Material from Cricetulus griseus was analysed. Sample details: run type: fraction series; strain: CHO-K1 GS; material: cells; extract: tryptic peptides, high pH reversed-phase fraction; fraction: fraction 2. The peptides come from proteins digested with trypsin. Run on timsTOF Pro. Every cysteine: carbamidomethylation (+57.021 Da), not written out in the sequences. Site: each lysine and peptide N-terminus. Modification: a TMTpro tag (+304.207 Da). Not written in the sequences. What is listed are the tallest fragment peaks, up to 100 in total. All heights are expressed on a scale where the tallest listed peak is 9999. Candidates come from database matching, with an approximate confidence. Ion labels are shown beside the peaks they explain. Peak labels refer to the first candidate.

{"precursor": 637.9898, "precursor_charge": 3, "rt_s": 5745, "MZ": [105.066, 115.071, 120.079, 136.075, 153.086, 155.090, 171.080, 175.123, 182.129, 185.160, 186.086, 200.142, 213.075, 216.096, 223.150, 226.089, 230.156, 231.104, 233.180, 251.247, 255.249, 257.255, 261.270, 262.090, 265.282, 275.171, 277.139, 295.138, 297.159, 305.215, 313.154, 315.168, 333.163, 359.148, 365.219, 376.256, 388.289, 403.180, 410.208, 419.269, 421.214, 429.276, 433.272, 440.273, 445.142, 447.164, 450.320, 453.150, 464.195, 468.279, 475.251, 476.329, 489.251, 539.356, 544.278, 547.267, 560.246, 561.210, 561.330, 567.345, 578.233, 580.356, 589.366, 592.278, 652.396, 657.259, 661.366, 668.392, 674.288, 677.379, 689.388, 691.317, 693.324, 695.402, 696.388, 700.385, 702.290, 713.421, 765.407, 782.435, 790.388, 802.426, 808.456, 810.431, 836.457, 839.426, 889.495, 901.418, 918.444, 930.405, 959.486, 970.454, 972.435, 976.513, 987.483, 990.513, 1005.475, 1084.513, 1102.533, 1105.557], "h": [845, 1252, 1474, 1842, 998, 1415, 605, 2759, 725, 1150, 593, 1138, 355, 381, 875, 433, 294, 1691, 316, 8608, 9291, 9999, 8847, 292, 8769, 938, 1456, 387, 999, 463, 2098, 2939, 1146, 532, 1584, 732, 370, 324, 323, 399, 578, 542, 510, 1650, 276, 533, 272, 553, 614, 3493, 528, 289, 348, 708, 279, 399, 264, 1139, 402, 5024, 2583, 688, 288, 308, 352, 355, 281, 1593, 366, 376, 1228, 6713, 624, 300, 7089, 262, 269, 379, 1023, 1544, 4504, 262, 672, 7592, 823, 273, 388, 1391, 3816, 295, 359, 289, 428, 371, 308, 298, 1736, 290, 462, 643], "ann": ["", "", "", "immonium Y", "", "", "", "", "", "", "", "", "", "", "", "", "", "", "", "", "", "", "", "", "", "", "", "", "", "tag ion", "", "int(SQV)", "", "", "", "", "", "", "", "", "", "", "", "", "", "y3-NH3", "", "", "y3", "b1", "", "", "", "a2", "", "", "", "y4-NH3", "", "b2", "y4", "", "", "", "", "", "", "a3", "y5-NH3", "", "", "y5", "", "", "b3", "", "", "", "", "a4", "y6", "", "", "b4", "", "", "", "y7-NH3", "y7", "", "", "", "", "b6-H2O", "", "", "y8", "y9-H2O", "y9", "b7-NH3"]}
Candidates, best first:
- YVENPSQVLNCER (0.99)
PTMs: only the fixed ones
Formula: C75[13C]7H131N21[15N]2O27S
Mass error: -0.3 ppm
Bond coverage: 10 of 12
Neutral mass: 1910.948 Da
Order not shown by the fragments: C11-R13